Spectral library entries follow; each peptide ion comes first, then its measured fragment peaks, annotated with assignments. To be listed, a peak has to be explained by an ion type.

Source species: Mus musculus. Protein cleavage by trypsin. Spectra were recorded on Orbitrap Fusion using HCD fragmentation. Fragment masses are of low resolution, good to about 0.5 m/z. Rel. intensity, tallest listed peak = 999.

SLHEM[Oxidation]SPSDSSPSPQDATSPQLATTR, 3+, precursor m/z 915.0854
157.0	78	y1-H2O
201.1	58	b2
276.2	98	y2
338.1	127	b3
377.1	147	y3
448.1	212	y4
561.4	79	y5
679.7	353	b13++
684.4	297	y13-H2O++
693.4	999	y13++
785.6	296	y15++
786.4	494	y7
787.5	322	y7 M+1
850.2	219	b16++
873.5	339	y8
974.5	467	y9
975.5	152	y9 M+1
1028.2	119	b20++
1045.6	282	y10
1156.5	259	b11-H2O
1160.6	511	y11
1161.5	263	y11 M+1
1174.4	270	b11
1175.5	144	b11 M+1
1340.5	142	b13-H2O
1358.4	395	b13
1359.4	188	b13 M+1
1385.6	229	y13
1386.7	139	y13 M+1
1569.6	36	y15
Posterior probability: 99%